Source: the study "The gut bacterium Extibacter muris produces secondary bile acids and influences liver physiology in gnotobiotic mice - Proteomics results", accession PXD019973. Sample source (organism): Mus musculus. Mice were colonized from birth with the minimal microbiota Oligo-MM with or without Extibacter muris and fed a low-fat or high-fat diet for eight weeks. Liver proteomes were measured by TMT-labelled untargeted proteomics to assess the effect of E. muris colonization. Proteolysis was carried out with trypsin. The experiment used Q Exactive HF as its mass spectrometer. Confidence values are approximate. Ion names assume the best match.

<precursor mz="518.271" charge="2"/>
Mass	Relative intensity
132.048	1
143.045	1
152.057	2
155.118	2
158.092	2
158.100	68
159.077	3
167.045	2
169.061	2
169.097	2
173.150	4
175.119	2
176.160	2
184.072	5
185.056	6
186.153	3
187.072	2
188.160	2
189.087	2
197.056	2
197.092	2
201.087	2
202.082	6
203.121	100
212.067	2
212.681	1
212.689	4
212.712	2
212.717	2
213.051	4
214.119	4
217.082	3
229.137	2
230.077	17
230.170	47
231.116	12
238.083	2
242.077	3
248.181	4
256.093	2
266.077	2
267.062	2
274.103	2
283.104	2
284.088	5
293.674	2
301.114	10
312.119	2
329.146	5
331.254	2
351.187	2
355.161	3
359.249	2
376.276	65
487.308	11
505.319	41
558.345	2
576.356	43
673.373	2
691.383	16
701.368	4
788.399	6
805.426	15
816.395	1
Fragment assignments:
159.08,DA-CO internal
187.07,DA internal
201.09,AE internal
202.08,ND-CO internal
203.12,a2
214.12,VN internal
230.08,ND internal
230.17,tag ion
231.12,b2
301.11,NDA internal
329.15,VND internal
359.25,y1-NH3
376.28,y1
487.31,y2-H2O
505.32,y2
558.35,y3-H2O
576.36,y3
673.37,y4-H2O
691.38,y4
788.40,y5-NH3
805.43,y5
Likeliest peptide: MVNDAEK(+229.16) (confident, 99%)
Mods: a TMT 6/10/11-plex tag on K7; Formula: C40[13C]4H75N10[15N]O15S; Intensity explained: 71%; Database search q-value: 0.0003; Protein match: Endoplasmic reticulum chaperone BiP (Hspa5, P20029); Order taken from the database: M1-V2